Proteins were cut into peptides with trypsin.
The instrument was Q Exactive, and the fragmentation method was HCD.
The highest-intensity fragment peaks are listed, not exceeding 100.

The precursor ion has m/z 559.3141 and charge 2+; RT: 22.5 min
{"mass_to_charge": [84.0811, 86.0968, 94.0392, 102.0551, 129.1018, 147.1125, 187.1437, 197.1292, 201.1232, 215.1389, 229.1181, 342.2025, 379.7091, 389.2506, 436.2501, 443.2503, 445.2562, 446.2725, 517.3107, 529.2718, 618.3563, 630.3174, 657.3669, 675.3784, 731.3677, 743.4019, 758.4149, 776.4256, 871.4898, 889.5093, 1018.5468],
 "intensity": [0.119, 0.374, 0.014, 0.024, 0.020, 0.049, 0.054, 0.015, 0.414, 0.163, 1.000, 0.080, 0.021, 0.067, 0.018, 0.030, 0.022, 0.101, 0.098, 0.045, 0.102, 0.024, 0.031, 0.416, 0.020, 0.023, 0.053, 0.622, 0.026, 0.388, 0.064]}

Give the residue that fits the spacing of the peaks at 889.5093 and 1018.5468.
Spacing 129.0375 -> glutamate (E), residue mass 129.0426.

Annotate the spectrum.
* 147.1125 = y1
* 389.2506 = y2
* 446.2725 = y3
* 517.3107 = y4
* 618.3563 = y5
* 675.3784 = y6
* 776.4256 = y7
* 889.5093 = y8
* 445.2562 = y8^2
* 1018.5468 = y9
* 229.1181 = b2
* 342.2025 = b3
* 443.2503 = b4
* 129.1018 = y1-H2O
* 657.3669 = y6-H2O
* 758.4149 = y7-H2O
* 379.7091 = y7-H2O^2
* 436.2501 = y8-H2O^2
* 201.1232 = a2
* 187.1437 = internal-IT-CO
* 197.1292 = internal-IT-H2O
* 215.1389 = internal-IT
* 84.0811 = imm K-NH3
* 86.0968 = imm L/I
* 102.0551 = imm E

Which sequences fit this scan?
VEITGTAGK[GG]K
Confidence: almost certain

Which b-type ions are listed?
b2, b3 and b4.

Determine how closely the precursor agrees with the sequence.
Referenced to the computed m/z of 559.3142, the error is -0.2 ppm.

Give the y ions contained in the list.
y1, y2, y3, y4, y5, y6, y7, y8 and y9.

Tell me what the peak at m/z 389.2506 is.
The signal at m/z 389.2506 corresponds to y2, namely the last 2 residues (KK), charge 1+.